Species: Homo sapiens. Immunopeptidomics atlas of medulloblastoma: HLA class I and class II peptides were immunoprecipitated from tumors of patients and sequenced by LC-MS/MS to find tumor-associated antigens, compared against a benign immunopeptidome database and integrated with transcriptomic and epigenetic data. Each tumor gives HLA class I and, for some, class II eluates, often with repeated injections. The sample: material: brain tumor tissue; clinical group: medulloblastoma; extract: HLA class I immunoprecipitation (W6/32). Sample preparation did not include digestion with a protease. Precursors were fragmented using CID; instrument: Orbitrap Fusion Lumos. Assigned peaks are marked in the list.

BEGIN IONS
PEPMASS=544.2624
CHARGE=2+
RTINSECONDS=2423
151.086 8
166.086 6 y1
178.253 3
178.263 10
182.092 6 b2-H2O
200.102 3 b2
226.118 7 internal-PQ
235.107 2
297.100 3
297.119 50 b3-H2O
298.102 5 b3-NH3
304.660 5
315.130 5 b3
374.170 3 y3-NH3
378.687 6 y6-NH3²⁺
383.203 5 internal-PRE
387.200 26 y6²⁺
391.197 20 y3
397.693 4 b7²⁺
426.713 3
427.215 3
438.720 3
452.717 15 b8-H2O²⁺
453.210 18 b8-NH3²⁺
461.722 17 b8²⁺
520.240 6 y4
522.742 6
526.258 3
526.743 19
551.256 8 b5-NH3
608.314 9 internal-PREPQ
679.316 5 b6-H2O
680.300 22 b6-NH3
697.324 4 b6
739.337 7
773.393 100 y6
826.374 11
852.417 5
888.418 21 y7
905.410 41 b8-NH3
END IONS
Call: QADPREPQF
Reliability: very high, 99%
Close rivals: none close
Modified residues: none
Formula: C47H70N14O16
Monoisotopic mass: 1086.5094 Da
Mass error: +0.8 ppm
Intensity explained: 82%
Bond coverage: 6 of 8
Residues whose order the peaks leave open: Q1-A2, P4-R5